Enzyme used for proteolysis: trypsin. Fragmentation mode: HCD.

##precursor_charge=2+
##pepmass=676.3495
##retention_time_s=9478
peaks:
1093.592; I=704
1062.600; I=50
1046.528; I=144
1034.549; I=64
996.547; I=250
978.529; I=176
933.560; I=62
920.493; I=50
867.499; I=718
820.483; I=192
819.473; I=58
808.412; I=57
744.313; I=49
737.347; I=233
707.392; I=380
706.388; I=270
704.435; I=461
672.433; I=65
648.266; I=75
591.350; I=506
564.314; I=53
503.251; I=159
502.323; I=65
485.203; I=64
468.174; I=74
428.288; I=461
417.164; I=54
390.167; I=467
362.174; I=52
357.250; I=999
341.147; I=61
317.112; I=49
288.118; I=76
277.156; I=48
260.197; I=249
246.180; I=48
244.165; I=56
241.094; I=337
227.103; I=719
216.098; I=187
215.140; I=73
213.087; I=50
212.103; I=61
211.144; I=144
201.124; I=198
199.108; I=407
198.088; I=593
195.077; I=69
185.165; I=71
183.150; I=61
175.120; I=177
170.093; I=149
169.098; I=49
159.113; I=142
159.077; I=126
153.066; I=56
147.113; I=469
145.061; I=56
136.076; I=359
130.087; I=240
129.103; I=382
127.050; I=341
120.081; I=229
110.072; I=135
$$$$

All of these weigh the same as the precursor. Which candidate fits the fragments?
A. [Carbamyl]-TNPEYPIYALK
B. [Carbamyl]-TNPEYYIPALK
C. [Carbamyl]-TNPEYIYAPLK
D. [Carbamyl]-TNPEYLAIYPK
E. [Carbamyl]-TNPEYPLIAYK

Option: C; peptide: [Carbamyl]-TNPEYIYAPLK. Matched b and y ion counts: 9 for A, 10 for B, 12 for C, 10 for D and 8 for E.

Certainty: near certain, 99%
Assignments:
* 129.10 = y1-H2O
* 130.09 = y1-NH3
* 136.08 = imm. Y
* 145.06 = b1
* 147.11 = y1
* 169.10 = internal AP
* 183.15 = internal PL-CO
* 199.11 = internal PE-CO
* 211.14 = internal PL
* 212.10 = internal NP
* 227.10 = internal PE
* 241.09 = b2-H2O
* 260.20 = y2
* 277.16 = internal YI
* 341.15 = internal NPE
* 357.25 = y3
* 390.17 = internal PEY
* 428.29 = y4
* 468.17 = b4-NH3
* 485.20 = b4
* 503.25 = internal PEYI
* 591.35 = y5
* 648.27 = b5
* 704.44 = y6
* 737.35 = internal PEYIYA
* 867.50 = y7
* 978.53 = y8-H2O
* 996.55 = y8
* 1093.59 = y9